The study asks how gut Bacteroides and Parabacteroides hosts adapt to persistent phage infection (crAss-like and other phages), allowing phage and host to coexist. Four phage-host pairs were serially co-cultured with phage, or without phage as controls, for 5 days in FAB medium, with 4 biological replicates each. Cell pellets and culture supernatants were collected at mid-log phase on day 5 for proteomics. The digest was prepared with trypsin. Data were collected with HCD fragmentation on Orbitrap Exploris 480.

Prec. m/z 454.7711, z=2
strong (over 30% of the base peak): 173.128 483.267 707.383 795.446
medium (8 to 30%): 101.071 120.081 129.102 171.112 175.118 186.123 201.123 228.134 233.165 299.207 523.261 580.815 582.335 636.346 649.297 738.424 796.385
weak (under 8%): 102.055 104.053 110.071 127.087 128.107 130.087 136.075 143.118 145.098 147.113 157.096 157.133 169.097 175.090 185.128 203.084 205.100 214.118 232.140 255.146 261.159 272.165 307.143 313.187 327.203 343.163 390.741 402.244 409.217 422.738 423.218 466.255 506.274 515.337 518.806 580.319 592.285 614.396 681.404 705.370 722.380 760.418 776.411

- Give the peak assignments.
  175.118 y1
483.267 y4
582.335 y5
681.404 y6
738.424 y7
795.446 y8
171.112 b2
228.134 b3
327.203 b4
255.146 y2-NH3
143.118 a2
299.207 a4
214.118 int. GGV
313.187 int. GGVV

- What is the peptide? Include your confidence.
  - LGGVVPNPR - 99%

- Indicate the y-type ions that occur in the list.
  y1, y4, y5, y6, y7 and y8.

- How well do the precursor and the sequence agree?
  The m/z should be 454.7693 in theory, so the error is +4.1 ppm.